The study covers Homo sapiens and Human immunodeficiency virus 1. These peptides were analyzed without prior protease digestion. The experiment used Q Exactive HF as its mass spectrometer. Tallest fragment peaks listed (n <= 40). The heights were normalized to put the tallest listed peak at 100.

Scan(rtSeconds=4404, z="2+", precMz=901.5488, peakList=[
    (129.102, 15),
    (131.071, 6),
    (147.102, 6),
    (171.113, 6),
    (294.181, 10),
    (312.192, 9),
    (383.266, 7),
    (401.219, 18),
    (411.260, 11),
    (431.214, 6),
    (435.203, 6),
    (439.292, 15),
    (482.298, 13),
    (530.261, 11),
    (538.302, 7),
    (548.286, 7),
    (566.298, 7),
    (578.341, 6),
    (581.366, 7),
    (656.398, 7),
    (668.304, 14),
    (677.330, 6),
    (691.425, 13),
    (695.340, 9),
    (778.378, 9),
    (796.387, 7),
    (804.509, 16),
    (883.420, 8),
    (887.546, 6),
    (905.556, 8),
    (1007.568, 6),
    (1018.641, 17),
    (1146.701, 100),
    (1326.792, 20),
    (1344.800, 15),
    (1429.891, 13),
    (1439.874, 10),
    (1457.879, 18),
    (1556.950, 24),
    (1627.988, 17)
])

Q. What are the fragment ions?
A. 171.113 -> internal-VA; 294.181 -> internal-PTL-H2O; 312.192 -> internal-PTL; 383.266 -> internal-LVAV; 411.260 -> internal-PTLV; 482.298 -> internal-PTLVA; 578.341 -> b5; 581.366 -> internal-PTLVAV; 656.398 -> y7; 691.425 -> b6; 804.509 -> b7; 887.546 -> b8-H2O; 905.556 -> b8; 1018.641 -> b9; 1146.701 -> b10; 1326.792 -> b12-H2O; 1344.800 -> b12; 1429.891 -> a13; 1439.874 -> b13-H2O; 1457.879 -> b13; 1556.950 -> b14; 1627.988 -> b15

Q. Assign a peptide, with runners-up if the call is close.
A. {"PPRQVILTLQPTLVAVG": 0.99}

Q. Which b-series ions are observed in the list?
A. b5, b6, b7, b8, b9, b10, b12, b13, b14 and b15.